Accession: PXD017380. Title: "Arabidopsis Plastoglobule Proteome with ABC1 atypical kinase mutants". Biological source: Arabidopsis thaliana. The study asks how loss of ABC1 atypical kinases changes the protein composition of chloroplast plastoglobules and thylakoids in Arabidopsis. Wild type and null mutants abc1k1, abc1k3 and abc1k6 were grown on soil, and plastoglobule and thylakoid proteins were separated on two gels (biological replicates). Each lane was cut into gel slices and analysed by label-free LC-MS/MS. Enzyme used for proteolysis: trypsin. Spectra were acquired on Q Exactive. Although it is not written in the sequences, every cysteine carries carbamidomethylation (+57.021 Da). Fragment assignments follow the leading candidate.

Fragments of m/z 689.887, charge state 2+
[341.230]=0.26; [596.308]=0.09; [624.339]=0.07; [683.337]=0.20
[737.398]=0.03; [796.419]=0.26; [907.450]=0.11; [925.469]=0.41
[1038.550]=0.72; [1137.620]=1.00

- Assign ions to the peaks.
  y5 at 596.308 | y6 at 683.337 | y7 at 796.419 | y8 at 925.469 | y9 at 1038.550 | y10 at 1137.620 | y8-18 at 907.450 | y11-18(2+) at 624.339

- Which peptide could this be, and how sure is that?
  1. IQVIELSTFSNK, 0.99

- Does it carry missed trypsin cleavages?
  No.

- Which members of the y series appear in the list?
  y5, y6, y7, y8, y9 and y10.

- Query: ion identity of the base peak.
  The peak at m/z 1137.620 belongs to y10, i.e. the last 10 residues (VIELSTFSNK), charge 1+.